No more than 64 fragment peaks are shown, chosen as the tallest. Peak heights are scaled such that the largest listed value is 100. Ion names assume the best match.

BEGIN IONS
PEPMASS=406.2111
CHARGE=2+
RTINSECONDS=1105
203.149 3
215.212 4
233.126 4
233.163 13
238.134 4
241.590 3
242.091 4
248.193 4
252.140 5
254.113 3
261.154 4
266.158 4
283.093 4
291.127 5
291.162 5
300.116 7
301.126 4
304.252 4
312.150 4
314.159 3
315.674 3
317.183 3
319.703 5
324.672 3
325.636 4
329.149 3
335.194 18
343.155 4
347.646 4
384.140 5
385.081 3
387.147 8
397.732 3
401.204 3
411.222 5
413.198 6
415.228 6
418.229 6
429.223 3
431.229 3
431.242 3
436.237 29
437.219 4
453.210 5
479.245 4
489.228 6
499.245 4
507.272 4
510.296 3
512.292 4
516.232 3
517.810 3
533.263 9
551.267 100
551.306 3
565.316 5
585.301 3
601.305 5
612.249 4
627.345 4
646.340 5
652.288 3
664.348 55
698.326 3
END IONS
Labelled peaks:
233.163 a2
317.183 y3-H2O
335.194 y3
418.229 y4-H2O
436.237 y4
533.263 y5-H2O
551.267 y5
646.340 y6-H2O
664.348 y6
Potential peptides: {"FIDTTSK": 0.80}
Neutral mass: 810.408 Da

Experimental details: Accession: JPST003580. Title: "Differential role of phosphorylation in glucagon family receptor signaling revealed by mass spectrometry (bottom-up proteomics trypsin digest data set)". Species of origin: Homo sapiens. The proteins had been digested by trypsin.